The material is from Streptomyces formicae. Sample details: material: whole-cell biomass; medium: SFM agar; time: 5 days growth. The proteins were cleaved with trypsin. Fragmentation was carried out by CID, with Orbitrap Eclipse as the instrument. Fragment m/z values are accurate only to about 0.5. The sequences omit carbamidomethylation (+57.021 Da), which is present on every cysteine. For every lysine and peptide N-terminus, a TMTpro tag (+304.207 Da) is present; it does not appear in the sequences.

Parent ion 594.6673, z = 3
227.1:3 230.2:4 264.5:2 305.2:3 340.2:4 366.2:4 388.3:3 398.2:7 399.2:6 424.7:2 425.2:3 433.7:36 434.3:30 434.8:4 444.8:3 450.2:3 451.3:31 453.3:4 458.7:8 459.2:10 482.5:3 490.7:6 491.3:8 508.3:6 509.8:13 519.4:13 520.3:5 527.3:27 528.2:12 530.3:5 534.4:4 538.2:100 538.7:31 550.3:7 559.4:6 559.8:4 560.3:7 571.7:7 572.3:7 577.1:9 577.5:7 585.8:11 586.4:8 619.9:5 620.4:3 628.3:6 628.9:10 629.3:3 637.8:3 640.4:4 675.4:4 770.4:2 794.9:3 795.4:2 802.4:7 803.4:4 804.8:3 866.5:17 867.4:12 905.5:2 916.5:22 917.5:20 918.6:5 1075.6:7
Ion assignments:
| m/z | ion |
|---|---|
| 433.7 | y(8)++ |
| 527.3 | y(5)+ |
| 916.5 | b(5)+ |
| 866.5 | y(8)+ |
| 519.4 | b(2)+ |
| 867.4 | y(8)+ isotope |
| 528.2 | y(5)+ isotope |
| 458.7 | b(5)++ |
| 802.4 | b(4)+ |
| 490.7 | y(9)++ |
| 520.3 | b(2)+ isotope |
| 803.4 | b(4)+ isotope |
| 640.4 | y(6)+ |
Suggested sequence: TLPWNPELPPSAR
Confidence: 90%
Modifications: only the fixed ones
Formula: C76[13C]7H129N19[15N]2O22
Matched intensity: 28%
Bonds covered: 5 of 12
Source protein: Ferrichrome ABC transporter (KY5_7835, A0A291QN08)
Location: 257-269
Residues whose order the peaks leave open: T1-L2, P3-W4, P6-E7, P9-R13